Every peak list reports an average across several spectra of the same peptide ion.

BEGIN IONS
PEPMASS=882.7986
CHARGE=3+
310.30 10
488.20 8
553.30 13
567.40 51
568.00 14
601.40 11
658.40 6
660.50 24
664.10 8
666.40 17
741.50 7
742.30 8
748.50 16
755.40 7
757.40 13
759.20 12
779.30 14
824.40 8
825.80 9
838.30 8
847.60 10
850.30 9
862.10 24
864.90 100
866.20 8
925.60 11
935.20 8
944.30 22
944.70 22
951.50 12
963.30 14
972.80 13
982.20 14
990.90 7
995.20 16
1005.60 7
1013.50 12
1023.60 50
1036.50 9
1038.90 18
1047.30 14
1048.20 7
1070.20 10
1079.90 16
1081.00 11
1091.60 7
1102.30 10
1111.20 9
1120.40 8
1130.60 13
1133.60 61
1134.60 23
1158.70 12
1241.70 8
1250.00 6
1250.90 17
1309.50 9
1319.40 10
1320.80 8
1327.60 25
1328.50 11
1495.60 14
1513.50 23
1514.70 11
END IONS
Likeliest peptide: IFQVLGTPNEEVWPGVTLLQDYK (prob. 99%)
Molecular formula: C124H188N28O36 | Intensity explained: 57% | Bonds covered: 12 of 22 | Protein's organism: Schizosaccharomyces pombe
Peak assignments: 1133.60 y10, 567.40 y10(2+), 1023.60 y18(2+), 1327.60 b12, 660.50 y11(2+), 1513.50 b13, 1134.60 y10 13C, 944.70 y16(2+), 1250.90 b22(2+), 666.40 y5, 748.50 b13-H2O(2+), 1079.90 y19(2+), 995.20 y17(2+), 779.30 y6, 982.20 b18-H2O(2+), 1495.60 b13-H2O, 757.40 b13(2+), 553.30 y4, 759.20 b7, 1514.70 b13 13C, 601.40 b5, 925.60 b17-H2O(2+), 1328.50 b12 13C, 310.30 y2, 1036.50 y9, 838.30 b8-H2O, 488.20 b4, 1241.70 b22-H2O(2+), 664.10 b12(2+), 742.30 b7-NH3, 990.90 b18(2+), 741.50 b7-H2O, 658.40 b6

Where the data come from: The biological source of the sample is Schizosaccharomyces pombe. Fragmentation was done with CID. Fragment tolerance: 0.5 m/z.